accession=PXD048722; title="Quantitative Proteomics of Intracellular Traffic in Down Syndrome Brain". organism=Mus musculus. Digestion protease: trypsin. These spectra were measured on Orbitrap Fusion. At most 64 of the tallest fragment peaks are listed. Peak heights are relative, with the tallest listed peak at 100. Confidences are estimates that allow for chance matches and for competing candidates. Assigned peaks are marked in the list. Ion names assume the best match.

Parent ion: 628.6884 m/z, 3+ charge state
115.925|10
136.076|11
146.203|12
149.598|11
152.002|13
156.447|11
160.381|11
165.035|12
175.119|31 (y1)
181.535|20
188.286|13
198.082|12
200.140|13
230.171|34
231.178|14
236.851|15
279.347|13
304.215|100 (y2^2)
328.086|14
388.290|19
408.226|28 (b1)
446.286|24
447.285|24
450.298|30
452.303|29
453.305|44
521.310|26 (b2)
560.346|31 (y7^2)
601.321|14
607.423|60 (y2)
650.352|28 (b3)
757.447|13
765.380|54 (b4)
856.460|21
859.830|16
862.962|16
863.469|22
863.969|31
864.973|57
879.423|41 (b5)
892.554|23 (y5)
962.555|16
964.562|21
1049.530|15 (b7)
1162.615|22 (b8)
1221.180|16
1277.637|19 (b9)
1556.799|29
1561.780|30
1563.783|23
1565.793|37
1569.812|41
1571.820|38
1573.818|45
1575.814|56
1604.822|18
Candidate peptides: {"(+304.21)-CLEDNLGIDK(+304.21)R": 0.99}
PTMs: a TMTpro tag on the N-terminus and a TMTpro tag on K10 | Chemical formula: C68[13C]14H140N18[15N]4O25S | Matched intensity: 33% | Cleavages seen: 10 of 10 | Stretches of unproven order: none